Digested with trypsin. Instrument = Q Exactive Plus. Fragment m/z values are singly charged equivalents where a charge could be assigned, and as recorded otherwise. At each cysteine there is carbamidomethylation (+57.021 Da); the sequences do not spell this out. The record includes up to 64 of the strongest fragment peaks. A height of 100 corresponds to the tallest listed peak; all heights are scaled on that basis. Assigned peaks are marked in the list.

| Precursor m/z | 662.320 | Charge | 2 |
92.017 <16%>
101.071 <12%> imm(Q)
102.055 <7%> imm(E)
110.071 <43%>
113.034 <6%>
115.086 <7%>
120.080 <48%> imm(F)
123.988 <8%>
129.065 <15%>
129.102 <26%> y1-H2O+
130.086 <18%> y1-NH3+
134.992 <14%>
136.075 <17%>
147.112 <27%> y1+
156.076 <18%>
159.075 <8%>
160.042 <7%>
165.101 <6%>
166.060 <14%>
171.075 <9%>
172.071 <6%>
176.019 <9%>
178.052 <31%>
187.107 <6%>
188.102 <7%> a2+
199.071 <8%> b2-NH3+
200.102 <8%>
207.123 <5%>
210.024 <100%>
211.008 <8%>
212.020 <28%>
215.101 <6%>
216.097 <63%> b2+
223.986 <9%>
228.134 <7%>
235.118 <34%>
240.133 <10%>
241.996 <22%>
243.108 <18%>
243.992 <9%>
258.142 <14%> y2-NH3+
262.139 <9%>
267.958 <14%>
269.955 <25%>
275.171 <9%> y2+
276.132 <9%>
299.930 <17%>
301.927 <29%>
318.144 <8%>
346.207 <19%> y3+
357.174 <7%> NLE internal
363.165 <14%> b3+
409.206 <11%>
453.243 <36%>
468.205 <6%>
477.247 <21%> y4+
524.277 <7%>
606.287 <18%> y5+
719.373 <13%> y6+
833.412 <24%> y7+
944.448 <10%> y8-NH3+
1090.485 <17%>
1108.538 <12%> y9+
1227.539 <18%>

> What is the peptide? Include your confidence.
TNFQNLEMAQK 0.99